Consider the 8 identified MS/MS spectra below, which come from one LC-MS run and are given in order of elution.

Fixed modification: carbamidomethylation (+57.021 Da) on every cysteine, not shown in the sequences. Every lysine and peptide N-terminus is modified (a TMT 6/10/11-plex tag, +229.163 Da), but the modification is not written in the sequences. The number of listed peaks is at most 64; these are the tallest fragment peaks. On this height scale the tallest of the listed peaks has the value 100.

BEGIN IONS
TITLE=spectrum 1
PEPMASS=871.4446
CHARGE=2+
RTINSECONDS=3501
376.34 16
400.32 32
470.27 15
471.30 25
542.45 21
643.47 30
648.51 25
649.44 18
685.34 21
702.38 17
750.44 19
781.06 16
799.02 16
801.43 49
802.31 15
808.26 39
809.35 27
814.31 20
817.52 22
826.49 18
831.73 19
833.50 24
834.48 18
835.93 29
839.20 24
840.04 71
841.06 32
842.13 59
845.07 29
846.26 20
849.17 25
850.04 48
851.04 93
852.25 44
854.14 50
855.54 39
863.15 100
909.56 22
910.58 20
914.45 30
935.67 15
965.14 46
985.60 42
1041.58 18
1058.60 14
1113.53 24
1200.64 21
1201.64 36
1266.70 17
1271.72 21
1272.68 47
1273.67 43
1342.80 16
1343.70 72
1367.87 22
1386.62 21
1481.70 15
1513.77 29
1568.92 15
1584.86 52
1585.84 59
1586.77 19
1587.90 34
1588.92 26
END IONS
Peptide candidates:
- GIAACMTCGNTK: 90%
What each peak is:
- y1, 376.34
- y4, 648.51
- y5, 808.26
- y6, 909.56
- y8, 1200.64
- y9, 1271.72
- y10, 1342.80
- b2, 400.32
- b3, 471.30
- b4, 542.45
- b5, 702.38
- b6, 833.50

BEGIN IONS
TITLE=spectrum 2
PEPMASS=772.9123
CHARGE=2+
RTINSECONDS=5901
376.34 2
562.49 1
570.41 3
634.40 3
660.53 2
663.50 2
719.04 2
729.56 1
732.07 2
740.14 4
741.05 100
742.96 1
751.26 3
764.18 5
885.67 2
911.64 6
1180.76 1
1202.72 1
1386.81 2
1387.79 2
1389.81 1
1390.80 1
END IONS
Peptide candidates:
- AM[Oxidation]ADFTTWK: 90%
What each peak is:
- y1, 376.34
- y2, 562.49
- y3, 663.50
- y5, 911.64
- b4, 634.40
- p-H2O²⁺, 764.18

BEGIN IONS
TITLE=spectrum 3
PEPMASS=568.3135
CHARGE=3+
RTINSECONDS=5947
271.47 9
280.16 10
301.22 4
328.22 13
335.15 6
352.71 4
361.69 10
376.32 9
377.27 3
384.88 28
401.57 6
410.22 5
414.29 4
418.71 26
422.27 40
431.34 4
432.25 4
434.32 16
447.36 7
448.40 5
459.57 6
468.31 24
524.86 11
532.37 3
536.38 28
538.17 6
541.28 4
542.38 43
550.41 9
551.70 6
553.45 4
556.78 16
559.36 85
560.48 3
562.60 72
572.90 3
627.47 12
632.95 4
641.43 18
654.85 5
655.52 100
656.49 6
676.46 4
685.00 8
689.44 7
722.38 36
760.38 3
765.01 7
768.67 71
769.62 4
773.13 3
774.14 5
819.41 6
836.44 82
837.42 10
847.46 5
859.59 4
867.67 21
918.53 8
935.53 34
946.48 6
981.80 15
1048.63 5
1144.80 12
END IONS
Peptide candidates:
- ALQLLVNYHSCR: 99%
What each peak is:
- y2, 335.15
- y3, 422.27
- y4, 559.36
- y5, 722.38
- y5²⁺, 361.69
- y6, 836.44
- y6²⁺, 418.71
- y7, 935.53
- y7²⁺, 468.31
- y8, 1048.63
- y8²⁺, 524.86
- b1, 301.22
- b2, 414.29
- b3, 542.38
- b4, 655.52
- b5, 768.67
- b5²⁺, 384.88
- b6, 867.67
- b6²⁺, 434.32
- b7, 981.80
- b8, 1144.80
- b9²⁺, 641.43
- b10²⁺, 685.00
- b11²⁺, 765.01
- y4-H2O, 541.28
- y6-NH3, 819.41
- a4, 627.47
- p-H2O³⁺, 562.60
- y4 13C, 560.48
- b4 13C, 656.49
- b5 13C, 769.62
- y6 13C, 837.42

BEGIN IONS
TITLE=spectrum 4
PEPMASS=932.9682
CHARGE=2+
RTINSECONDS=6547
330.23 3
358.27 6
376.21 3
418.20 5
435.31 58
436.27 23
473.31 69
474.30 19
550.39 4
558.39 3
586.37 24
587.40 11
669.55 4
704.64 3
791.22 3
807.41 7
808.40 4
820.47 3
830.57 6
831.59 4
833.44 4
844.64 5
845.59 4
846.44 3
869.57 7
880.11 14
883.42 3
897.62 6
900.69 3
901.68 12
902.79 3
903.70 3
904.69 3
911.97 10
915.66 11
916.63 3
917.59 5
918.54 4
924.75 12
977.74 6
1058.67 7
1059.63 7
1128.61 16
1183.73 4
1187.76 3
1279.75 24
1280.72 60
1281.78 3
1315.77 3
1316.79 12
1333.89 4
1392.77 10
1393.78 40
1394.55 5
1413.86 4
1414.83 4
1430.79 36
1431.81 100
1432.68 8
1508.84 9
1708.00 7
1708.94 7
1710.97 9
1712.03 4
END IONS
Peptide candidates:
- QDIPFVEQEDPYR: 99%
What each peak is:
- y3, 435.31
- y4, 550.39
- y6, 807.41
- y10, 1279.75
- y11, 1392.77
- b1, 358.27
- b2, 473.31
- b3, 586.37
- b5, 830.57
- b7, 1058.67
- b9, 1315.77
- b10, 1430.79
- y3-NH3, 418.20
- b10-NH3, 1413.86
- a1, 330.23
- a3, 558.39
- a6, 901.68
- p-NH3²⁺, 924.75
- y3 13C, 436.27
- b2 13C, 474.30
- b3 13C, 587.40
- y6 13C, 808.40
- b5 13C, 831.59
- b10-NH3 13C, 1414.83

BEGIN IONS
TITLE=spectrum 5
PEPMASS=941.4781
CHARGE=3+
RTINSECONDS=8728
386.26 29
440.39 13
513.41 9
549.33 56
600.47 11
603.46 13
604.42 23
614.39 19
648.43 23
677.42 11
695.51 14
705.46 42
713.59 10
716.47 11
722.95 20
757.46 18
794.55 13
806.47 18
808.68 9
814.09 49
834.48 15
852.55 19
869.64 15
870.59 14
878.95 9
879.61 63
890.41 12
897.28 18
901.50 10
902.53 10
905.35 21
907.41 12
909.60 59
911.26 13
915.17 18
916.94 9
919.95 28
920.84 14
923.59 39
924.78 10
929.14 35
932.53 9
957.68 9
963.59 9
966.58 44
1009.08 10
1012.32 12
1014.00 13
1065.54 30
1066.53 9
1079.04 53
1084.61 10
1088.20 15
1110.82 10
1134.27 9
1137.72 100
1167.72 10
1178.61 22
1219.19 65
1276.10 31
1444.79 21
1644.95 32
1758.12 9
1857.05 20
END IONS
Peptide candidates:
- QQQPSASQSCISILVCTGVYNPR: 99%
What each peak is:
- y3, 386.26
- y4, 549.33
- y5, 648.43
- y6, 705.46
- y7, 806.47
- y8, 966.58
- y9, 1065.54
- y10, 1178.61
- b3, 614.39
- b6, 869.64
- b8, 1084.61
- b11, 1444.79
- b11²⁺, 722.95
- b13, 1644.95
- b14²⁺, 879.61
- b15, 1857.05
- b15²⁺, 929.14
- b16²⁺, 1009.08
- b18²⁺, 1088.20
- b19²⁺, 1137.72
- b20²⁺, 1219.19
- b21²⁺, 1276.10
- b6-NH3, 852.55
- b12-H2O²⁺, 757.46
- b13-H2O²⁺, 814.09
- b18-H2O²⁺, 1079.04
- y9 13C, 1066.53

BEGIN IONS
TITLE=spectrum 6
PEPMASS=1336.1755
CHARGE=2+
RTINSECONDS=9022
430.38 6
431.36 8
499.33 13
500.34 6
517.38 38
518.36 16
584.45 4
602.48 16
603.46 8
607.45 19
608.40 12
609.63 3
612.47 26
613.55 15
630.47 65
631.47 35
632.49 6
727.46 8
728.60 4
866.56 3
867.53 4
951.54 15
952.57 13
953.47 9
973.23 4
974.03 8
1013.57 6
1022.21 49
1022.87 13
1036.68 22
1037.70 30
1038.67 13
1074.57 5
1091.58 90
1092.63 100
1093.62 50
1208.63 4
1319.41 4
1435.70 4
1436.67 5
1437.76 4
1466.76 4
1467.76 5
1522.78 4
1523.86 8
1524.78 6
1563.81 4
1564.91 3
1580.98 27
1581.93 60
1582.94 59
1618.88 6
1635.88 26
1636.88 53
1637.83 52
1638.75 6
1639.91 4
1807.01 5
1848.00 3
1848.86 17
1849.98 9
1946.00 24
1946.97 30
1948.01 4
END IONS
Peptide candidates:
- TVSLPPPDLGTGTDGPAGSDTSPFR: 99%
What each peak is:
- y5, 607.45
- y8, 866.56
- y11, 1091.58
- y16, 1522.78
- y17, 1635.88
- y19, 1848.00
- y20²⁺, 973.23
- b2, 430.38
- b3, 517.38
- b4, 630.47
- b5, 727.46
- b8, 1036.68
- b14, 1580.98
- y11-NH3, 1074.57
- y17-NH3, 1618.88
- b3-H2O, 499.33
- b4-H2O, 612.47
- a4, 602.48
- b3 13C, 518.36
- b4 13C, 631.47
- b5 13C, 728.60

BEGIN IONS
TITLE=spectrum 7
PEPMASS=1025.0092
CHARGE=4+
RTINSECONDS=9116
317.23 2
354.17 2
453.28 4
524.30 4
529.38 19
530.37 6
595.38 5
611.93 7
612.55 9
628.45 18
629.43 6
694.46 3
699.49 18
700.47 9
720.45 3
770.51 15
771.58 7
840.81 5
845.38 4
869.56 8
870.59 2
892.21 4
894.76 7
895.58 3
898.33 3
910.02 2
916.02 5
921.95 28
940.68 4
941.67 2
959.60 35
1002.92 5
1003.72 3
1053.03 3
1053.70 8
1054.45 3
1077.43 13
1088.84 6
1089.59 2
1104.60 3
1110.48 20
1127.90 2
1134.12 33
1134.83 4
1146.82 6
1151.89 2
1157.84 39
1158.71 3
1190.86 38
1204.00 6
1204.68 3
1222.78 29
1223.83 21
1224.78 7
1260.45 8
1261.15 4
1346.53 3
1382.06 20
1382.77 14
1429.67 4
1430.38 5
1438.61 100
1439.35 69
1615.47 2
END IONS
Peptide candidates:
- TQTLPSENSEESRVESTADDLGDALPGGAAVAAVPDAAR: 90%
What each peak is:
- y3, 317.23
- y5, 529.38
- y6, 628.45
- y7, 699.49
- y9, 869.56
- y10, 940.68
- y14, 1222.78
- y14²⁺, 611.93
- b24²⁺, 1382.06
- b25²⁺, 1438.61
- y29-H2O³⁺, 921.95
- y8 or b5, 770.51
- y5 13C, 530.37
- y6 13C, 629.43
- y7 13C, 700.47
- y9 13C, 870.59
- y10 13C, 941.67
- y14 13C, 1223.83

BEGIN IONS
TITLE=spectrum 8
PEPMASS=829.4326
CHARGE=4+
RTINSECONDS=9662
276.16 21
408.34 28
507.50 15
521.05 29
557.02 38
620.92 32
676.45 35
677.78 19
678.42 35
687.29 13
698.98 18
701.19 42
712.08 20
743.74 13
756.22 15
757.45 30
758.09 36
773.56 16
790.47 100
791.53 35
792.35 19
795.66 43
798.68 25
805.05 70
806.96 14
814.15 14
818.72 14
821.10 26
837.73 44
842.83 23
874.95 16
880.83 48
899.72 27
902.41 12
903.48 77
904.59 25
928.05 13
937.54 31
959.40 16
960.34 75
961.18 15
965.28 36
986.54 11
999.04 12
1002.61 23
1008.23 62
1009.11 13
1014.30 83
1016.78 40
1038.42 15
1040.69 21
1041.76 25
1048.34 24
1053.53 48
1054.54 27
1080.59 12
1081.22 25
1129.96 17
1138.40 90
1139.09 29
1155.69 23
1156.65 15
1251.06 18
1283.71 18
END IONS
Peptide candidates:
- EVKPTVQCICMNLQDHLNGLTETR: 99%
What each peak is:
- y2, 276.16
- y6, 676.45
- y7, 790.47
- y8, 903.48
- y9, 1040.69
- y9²⁺, 521.05
- y10, 1155.69
- y11, 1283.71
- y12²⁺, 698.98
- y13²⁺, 756.22
- y17²⁺, 1038.42
- y21²⁺, 1251.06
- y23³⁺, 986.54
- b3²⁺, 408.34
- b5²⁺, 507.50
- b6²⁺, 557.02
- b7²⁺, 620.92
- b8²⁺, 701.19
- b9²⁺, 757.45
- b10²⁺, 837.73
- b12²⁺, 960.34
- b13²⁺, 1016.78
- b14²⁺, 1080.59
- b15²⁺, 1138.40
- b16³⁺, 805.05
- b17³⁺, 842.83
- b18³⁺, 880.83
- b19³⁺, 899.72
- b20³⁺, 937.54
- b22³⁺, 1014.30
- y7 13C, 791.53
- y8 13C, 904.59
- y10 13C, 1156.65

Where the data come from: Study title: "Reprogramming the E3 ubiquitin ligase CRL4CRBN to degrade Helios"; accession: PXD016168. The sample was sourced from Homo sapiens. Urea lysis, reduction/alkylation, methanol/chloroform precipitation, LysC/trypsin digestion, TMT 11-plex labelling, high-pH reversed-phase fractionation into 24 pooled fractions; nanoLC 190 min gradient on Orbitrap Fusion Lumos. Proteolysis was carried out with trypsin. MS instrument: Orbitrap Fusion Lumos | fragmentation: CID. The fragment scans are low resolution (about ±0.5 m/z).